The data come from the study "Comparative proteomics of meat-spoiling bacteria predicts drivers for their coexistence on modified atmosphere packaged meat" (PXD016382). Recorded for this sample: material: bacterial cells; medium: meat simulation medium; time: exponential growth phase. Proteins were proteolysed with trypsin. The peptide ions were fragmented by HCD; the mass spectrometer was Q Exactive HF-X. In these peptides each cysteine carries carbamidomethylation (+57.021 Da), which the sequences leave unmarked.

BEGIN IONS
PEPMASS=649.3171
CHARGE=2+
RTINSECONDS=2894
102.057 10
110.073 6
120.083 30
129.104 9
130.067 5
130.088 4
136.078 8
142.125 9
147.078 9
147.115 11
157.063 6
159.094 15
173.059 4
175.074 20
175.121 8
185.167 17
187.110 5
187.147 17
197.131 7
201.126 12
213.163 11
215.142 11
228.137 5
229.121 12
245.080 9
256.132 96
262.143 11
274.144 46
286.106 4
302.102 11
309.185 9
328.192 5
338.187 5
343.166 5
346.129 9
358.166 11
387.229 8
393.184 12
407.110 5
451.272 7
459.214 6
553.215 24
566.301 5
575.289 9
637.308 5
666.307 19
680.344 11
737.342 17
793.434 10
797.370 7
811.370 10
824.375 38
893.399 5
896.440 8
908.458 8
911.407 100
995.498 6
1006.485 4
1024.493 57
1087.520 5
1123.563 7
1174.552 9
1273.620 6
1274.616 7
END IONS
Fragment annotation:
147.115 → y1
262.143 → y2
393.184 → y3
553.215 → y4
666.307 → y5
737.342 → y6
824.375 → y7
911.407 → y8
1024.493 → y9
1123.563 → y10
175.074 → b2
274.144 → b3
387.229 → b4
129.104 → y1-H2O
130.088 → y1-NH3
893.399 → y8-H2O
1006.485 → y9-H2O
157.063 → b2-H2O
256.132 → b3-H2O
147.078 → a2
185.167 → internal VL-CO
187.110 → internal SV
201.126 → internal LS
213.163 → internal VL
407.110 → internal CMD
Candidates, best first: {"SSVLSSALCMDK": "very high"}
Modifications: only the fixed ones | Calculated monoisotopic mass: 1296.6054 Da | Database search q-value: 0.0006 | Stretches of unproven order: none